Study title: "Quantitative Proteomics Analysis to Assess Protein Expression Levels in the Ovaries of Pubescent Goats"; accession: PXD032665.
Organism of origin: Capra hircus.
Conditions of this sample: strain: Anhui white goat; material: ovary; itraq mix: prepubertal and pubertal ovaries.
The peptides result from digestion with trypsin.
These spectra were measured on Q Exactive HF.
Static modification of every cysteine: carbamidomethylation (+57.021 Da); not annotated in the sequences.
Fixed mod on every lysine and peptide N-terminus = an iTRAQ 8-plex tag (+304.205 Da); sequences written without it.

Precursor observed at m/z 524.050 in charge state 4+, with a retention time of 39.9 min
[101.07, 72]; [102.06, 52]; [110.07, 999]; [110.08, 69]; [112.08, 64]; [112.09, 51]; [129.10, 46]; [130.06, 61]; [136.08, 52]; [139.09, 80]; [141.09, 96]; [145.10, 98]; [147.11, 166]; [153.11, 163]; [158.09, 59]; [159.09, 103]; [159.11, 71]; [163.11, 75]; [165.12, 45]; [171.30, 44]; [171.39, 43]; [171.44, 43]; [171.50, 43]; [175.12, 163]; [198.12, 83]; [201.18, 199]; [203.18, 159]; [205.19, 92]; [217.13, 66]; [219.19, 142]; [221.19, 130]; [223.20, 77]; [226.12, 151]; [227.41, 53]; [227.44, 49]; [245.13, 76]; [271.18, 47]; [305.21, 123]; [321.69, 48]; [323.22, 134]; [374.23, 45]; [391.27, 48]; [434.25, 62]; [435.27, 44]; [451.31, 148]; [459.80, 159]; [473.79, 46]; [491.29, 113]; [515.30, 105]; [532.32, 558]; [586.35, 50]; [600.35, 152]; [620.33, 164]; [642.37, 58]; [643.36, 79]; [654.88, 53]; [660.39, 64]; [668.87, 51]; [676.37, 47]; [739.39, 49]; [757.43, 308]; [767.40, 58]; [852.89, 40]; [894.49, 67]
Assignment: WEFKHPQPFLR
Probability: 0.99
Modified residues: only the fixed ones | Chemical formula: C87[13C]14H149N25[15N]2O21 | Calculated monoisotopic mass: 2092.1832 Da | Matched intensity: 55% | Backbone bonds with an ion: 9 of 10 | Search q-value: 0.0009 | Protein's organism: Capra hircus | Order taken from the database: F9-L10
Marked peaks: 101.07 [immonium Q] | 102.06 [immonium E] | 110.07 [immonium H] | 112.09 [immonium R-NH3] | 158.09 [y1-NH3+] | 159.09 [immonium W] | 175.12 [y1+] | 198.12 [internal-PQ-CO] | 217.13 [internal-PF-CO] | 226.12 [internal-PQ] | 245.13 [internal-PF] | 271.18 [y2-NH3+] | 305.21 [tag ion] | 435.27 [y3+] | 491.29 [b1+] | 515.30 [y4-NH3+] | 532.32 [y4+] | 600.35 [b4++] | 620.33 [b2+] | 643.36 [y5-NH3+] | 660.39 [y5+] | 668.87 [b5++] | 739.39 [a3+] | 757.43 [y6+] | 767.40 [b3+] | 894.49 [y7+]